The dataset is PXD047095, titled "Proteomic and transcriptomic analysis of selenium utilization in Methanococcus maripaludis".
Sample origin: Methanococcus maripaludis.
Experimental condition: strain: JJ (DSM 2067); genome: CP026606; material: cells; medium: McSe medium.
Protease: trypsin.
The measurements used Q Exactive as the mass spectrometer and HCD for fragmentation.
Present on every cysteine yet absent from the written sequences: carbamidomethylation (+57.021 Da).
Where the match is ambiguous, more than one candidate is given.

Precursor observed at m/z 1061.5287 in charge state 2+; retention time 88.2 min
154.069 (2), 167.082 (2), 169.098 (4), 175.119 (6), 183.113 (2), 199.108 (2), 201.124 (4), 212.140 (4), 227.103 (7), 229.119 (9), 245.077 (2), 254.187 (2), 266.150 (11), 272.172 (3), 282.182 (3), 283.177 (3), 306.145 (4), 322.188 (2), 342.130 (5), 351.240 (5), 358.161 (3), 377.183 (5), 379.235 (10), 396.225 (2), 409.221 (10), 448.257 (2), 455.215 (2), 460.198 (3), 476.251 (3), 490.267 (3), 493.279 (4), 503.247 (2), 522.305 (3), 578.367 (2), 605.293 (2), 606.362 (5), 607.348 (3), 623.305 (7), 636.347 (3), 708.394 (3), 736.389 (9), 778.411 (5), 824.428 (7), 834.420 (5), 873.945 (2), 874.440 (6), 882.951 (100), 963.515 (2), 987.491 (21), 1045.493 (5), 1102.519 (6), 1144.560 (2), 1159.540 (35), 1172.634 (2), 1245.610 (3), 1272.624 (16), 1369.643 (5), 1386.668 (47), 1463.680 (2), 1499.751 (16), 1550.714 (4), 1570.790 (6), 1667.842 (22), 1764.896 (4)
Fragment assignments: [(175.119, "y1 +R"), (322.188, "y2 +F"), (409.221, "y3 +S"), (522.305, "y4 +I"), (636.347, "y5 +N"), (824.428, "y7 +ST"), (987.491, "y8 +Y"), (1102.519, "y9 +D"), (1159.540, "y10 +G"), (1272.624, "y11 +L"), (1386.668, "y12 +N"), (1499.751, "y13 +I"), (1570.790, "y14 +A"), (1667.842, "y15 +P"), (834.420, "y15^2+"), (1764.896, "y16 +P"), (882.951, "y16^2+"), (229.119, "b2 +LD"), (358.161, "b3 +E"), (455.215, "b4 +P"), (623.305, "b6 +PA"), (736.389, "b7 +I"), (963.515, "b9 +NL"), (1369.643, "y12-17"), (873.945, "y16-18^2+"), (874.440, "y16-17^2+"), (605.293, "b6-18"), (201.124, "a2"), (708.394, "a7"), (169.098, "int(PA)"), (199.108, "int(EP-28)"), (227.103, "int(EP)"), (245.077, "int(DE)"), (266.150, "int(PPA)"), (282.182, "int(PAI)"), (342.130, "int(DEP)"), (379.235, "int(PPAI)"), (396.225, "int(PAIN)"), (493.279, "int(PPAIN)"), (606.362, "int(PPAINL)")]
Call: LDEPPAINLGDYSTNISFR - secure, 99%
Calculated monoisotopic mass: 2121.0378 Da; Bond coverage: 16 of 18; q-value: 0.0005; Protein: Arginine--tRNA ligase (argS, A0A2L1CCU9); Location: 27-45; Protein's organism: Methanococcus maripaludis; Order taken from the database: L1-D2, S13-T14